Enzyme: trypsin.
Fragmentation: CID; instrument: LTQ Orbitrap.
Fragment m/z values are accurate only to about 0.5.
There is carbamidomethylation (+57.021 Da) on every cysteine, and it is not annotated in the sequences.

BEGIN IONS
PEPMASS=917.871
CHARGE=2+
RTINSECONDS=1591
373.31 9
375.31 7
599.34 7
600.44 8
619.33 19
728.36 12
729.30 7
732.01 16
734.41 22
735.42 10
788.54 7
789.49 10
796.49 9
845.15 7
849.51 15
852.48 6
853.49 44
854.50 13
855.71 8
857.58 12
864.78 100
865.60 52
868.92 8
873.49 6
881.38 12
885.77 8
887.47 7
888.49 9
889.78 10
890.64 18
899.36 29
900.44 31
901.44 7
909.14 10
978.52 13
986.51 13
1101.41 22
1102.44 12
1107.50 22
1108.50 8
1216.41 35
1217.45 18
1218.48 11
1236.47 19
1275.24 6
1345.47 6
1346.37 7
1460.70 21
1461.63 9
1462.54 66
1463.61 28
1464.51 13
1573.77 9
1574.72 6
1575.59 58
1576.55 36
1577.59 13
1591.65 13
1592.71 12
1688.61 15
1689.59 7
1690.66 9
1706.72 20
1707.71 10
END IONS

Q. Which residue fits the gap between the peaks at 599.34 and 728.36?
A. Delta = 129.02; match: glutamate (E) (residue mass 129.04).

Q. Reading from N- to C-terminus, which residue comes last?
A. K, that is, lysine.

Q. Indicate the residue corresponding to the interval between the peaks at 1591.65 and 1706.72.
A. A gap of 115.07 fits aspartate (D), residue mass 115.03.

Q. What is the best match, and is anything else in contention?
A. KDEPEEEEDDEDDLK (0.99)

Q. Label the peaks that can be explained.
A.
* 373.31 = b3
* 375.31 = y3
* 599.34 = b5
* 619.33 = y5
* 728.36 = b6
* 729.30 = b6 isotope
* 732.01 = y12++
* 734.41 = y6
* 735.42 = y6 isotope
* 788.54 = b13++
* 796.49 = y13++
* 849.51 = y7
* 857.58 = b7
* 909.14 = precursor-H2O++
* 978.52 = y8
* 986.51 = b8
* 1101.41 = b9
* 1102.44 = b9 isotope
* 1107.50 = y9
* 1108.50 = y9 isotope
* 1216.41 = b10
* 1217.45 = b10 isotope
* 1236.47 = y10
* 1345.47 = b11
* 1460.70 = b12
* 1461.63 = b12 isotope
* 1462.54 = y12
* 1463.61 = y12 isotope
* 1575.59 = b13
* 1576.55 = b13 isotope
* 1591.65 = y13
* 1592.71 = y13 isotope
* 1688.61 = b14
* 1706.72 = y14
* 1707.71 = y14 isotope

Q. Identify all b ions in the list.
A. b3, b5, b6, b7, b8, b9, b10, b11, b12, b13 and b14.

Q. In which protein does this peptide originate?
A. Serine/threonine-protein kinase WNK2 (Wnk2, Q3UH66), residues 170 to 184.